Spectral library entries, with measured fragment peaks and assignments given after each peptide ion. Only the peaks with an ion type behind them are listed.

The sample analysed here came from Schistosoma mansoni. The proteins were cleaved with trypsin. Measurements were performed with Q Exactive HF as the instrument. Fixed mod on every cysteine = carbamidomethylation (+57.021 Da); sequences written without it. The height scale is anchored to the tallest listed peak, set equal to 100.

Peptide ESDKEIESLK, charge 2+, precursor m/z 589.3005
84.044	18	imm. E-H2O
84.081	71	imm. K-NH3
86.097	72	imm. L/I
88.039	7	imm. D
102.055	11	a1
129.102	100	y1-H2O
130.086	53	y1-NH3
147.112	71	y1
189.087	4	a2
199.071	6	b2-H2O
217.082	4	b2
244.128	4	int(DK)
260.196	16	y2
347.228	29	y3
476.272	7	y4
571.236	30	b5-H2O
580.295	22	parent-H2O++
684.320	11	b6-H2O
700.384	11	y6-H2O
718.398	58	y6
846.488	18	y7
961.516	15	y8
Estimated probability: 0.99